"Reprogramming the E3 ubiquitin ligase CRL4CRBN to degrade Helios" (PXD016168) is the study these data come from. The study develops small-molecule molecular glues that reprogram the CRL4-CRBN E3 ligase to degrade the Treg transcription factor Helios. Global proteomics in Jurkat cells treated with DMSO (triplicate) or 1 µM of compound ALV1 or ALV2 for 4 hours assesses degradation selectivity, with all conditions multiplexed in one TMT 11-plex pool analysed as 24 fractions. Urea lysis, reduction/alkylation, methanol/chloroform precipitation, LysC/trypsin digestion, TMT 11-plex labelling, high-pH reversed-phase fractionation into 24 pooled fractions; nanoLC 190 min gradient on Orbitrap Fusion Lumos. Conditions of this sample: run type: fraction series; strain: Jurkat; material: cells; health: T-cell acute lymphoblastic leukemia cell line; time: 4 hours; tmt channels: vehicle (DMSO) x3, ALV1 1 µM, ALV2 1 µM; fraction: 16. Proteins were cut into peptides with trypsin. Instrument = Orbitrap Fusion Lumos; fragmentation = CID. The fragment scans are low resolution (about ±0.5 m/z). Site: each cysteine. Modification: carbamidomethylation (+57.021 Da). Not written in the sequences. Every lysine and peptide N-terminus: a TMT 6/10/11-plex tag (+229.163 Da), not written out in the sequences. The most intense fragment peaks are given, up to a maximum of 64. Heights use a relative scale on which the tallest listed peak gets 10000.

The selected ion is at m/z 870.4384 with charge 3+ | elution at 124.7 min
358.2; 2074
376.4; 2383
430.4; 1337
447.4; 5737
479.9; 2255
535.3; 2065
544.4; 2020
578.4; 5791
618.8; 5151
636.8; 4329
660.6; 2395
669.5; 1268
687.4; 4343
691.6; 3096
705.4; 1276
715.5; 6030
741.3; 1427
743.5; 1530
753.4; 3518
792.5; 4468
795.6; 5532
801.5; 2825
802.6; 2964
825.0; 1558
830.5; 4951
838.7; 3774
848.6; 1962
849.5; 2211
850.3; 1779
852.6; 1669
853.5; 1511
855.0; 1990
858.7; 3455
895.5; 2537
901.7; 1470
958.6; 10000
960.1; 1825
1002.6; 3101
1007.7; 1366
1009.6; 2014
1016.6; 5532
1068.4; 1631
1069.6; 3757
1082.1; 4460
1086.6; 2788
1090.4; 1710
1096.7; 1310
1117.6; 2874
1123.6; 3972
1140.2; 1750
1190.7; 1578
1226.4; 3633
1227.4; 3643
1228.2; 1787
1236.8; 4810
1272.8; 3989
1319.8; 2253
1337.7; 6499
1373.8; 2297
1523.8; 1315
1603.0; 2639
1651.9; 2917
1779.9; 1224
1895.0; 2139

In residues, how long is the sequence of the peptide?
Residues: 19.

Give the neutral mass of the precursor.
Using (m/z − 1.00728) × 3, the mass is 2608.293 Da.

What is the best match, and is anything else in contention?
TVNFTGCNLTWQGADHMAK
Reliability: secure
Other contenders: nothing close

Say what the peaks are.
376.4: y1 | 447.4: y2 | 578.4: y3 | 715.5: y4 | 830.5: y5 | 901.7: y6 | 958.6: y7 | 479.9: y7^2 | 1086.6: y8 | 1272.8: y9 | 636.8: y9^2 | 1373.8: y10 | 687.4: y10^2 | 960.1: y15^2 | 1090.4: y17^2 | 1140.2: y18^2 | 430.4: b2 | 544.4: b3 | 691.6: b4 | 792.5: b5 | 849.5: b6 | 1009.6: b7 | 1123.6: b8 | 1236.8: b9 | 618.8: b9^2 | 1337.7: b10 | 669.5: b10^2 | 1523.8: b11 | 1651.9: b12 | 855.0: b13^2 | 1779.9: b14 | 1895.0: b15 | 1016.6: b16^2 | 1082.1: b17^2 | 1117.6: b18^2 | 1069.6: y8-NH3 | 1319.8: b10-H2O | 660.6: b10-H2O^2 | 753.4: b11-H2O^2 | 1007.7: b16-H2O^2 | 358.2: y4^2 or y1-H2O